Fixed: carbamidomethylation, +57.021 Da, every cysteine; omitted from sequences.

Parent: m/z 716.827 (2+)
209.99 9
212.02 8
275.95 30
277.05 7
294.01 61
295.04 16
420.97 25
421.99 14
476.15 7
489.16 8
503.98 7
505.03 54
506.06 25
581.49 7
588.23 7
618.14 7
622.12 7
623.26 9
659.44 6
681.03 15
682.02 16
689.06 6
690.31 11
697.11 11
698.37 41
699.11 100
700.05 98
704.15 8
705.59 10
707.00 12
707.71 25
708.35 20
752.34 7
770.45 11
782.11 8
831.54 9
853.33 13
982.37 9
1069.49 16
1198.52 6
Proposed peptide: FSESETEFSELK
Est. probability: 90%
Theoretical neutral mass: 1431.6406 Da; Share of listed intensity explained: 12%; Cleavages seen: 7 of 11; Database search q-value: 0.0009; Order taken from the database: F1-S2, S9-K12
Fragment annotation:
707.71  p-H2O^2
1069.49  y9
853.33  y7
623.26  y5
982.37  y8
476.15  y4
752.34  y6
1198.52  y10

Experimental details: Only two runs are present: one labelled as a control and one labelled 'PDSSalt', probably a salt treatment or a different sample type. For digestion, trypsin was used. Fragmentation method: CID. The fragment scans are low resolution (about ±0.5 m/z).